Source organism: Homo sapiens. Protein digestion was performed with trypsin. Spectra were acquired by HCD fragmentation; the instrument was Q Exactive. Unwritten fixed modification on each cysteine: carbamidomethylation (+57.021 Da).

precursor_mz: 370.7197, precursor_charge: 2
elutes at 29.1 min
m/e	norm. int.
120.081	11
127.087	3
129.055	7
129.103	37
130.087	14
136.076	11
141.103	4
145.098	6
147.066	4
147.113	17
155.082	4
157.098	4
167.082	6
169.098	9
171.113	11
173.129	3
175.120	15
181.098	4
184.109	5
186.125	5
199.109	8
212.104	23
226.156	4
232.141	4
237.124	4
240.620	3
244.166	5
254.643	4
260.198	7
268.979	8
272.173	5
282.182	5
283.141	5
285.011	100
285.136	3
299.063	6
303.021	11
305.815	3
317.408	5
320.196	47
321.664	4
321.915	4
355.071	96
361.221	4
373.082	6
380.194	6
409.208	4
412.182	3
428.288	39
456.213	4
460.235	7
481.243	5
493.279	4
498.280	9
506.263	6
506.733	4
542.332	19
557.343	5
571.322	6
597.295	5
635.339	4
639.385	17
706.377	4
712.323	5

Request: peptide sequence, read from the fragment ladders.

A neutral mass of 739.425 Da follows from the precursor at m/z 370.7197 with charge 2+.

y fragments, read from the C-terminus, starting with one water and one proton (19.018):
y1 147.113: +128.095 = K
y2 260.198: +113.085 = L/I
y4 428.288: +168.090 = a mass that would fit A + P
y5 542.332: +114.044 = N
y6 639.385: +97.053 = P
Going from the last y ion to the whole peptide (MH+): 101.05 = T

b-ion ladder, read starting at the N-terminus, from a single proton (1.007):
b2 199.109: +198.102 = a mass that would fit P + T
b(n) 481.243: +282.134 = unidentified residues
MH+ - H2O - last b ion: 241.18 = a mass that would fit K + L/I

That gives TPN(168.090 Da)LK; these steps do not settle the rest. L = Leu or Ile.

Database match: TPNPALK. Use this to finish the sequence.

- PA: calculated 168.090, observed 168.090
Whole peptide: calculated 739.423 Da, measured 739.425.

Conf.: 0.99
Marked peaks: {"y(6)^2": 320.196, "y(4)": 428.288, "y(1)-H2O": 129.103, "y(5)": 542.332, "y(1)": 147.113, "y(6)": 639.385, "y(1)-NH3": 130.087, "a(2)": 171.113, "b(2)": 199.109, "y(2)": 260.198, "int(PNPA)": 380.194, "int(PAL)": 282.182, "int(NPA)": 283.141, "b(5)": 481.243, "b(2)-H2O": 181.098, "int(PNPAL)": 493.279}